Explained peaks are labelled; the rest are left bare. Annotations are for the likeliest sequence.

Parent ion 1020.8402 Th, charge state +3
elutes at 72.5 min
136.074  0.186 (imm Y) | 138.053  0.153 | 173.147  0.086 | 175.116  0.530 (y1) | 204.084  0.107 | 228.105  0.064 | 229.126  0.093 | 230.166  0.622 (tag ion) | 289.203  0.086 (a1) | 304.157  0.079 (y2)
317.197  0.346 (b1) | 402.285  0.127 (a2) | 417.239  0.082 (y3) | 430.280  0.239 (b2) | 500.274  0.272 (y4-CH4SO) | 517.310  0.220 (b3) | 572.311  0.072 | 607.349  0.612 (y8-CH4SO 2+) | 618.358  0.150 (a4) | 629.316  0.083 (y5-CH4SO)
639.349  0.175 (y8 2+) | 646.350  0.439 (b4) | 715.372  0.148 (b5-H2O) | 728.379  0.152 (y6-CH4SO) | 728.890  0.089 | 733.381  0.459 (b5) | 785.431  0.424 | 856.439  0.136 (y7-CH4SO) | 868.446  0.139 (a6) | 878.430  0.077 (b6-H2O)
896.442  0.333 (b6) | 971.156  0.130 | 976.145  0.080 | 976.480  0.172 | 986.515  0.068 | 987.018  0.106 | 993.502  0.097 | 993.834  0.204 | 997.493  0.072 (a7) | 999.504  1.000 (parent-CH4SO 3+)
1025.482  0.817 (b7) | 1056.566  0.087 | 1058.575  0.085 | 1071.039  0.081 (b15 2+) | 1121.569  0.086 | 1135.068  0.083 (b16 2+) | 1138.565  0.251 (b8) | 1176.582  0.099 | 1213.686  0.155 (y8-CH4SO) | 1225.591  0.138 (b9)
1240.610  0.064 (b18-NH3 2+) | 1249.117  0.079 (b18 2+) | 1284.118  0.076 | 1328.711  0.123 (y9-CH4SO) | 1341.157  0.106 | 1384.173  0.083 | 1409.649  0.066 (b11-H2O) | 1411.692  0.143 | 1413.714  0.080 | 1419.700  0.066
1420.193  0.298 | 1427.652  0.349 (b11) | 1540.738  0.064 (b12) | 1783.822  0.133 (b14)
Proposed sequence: (tmt)-SLSESYELSSDLQDK(tmt)QVEM(ox)LER
Conf.: 99%
Modifications: a TMT 6/10/11-plex tag on the N-terminus, a TMT 6/10/11-plex tag on K15 and oxidation on M19 | Molecular formula: C124[13C]8H216N30[15N]2O48S | Mass error: -12.6 ppm | Share of listed intensity explained: 74% | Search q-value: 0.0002 | From protein: IQ motif and SEC7 domain-containing protein 1 (Iqsec1, Q8R0S2) | Observed mass: 3059.499 Da

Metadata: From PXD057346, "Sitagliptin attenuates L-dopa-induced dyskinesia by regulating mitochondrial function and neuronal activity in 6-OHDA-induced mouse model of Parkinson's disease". Sample source (organism): Mus musculus. Recorded for this sample: run type: fraction series; material: striatum; mixed conditions: vehicle + L-dopa and sitagliptin + L-dopa; fraction: fraction 11. Proteins were proteolysed with trypsin. Instrument used: Orbitrap Exploris 240. Fragmentation used: HCD.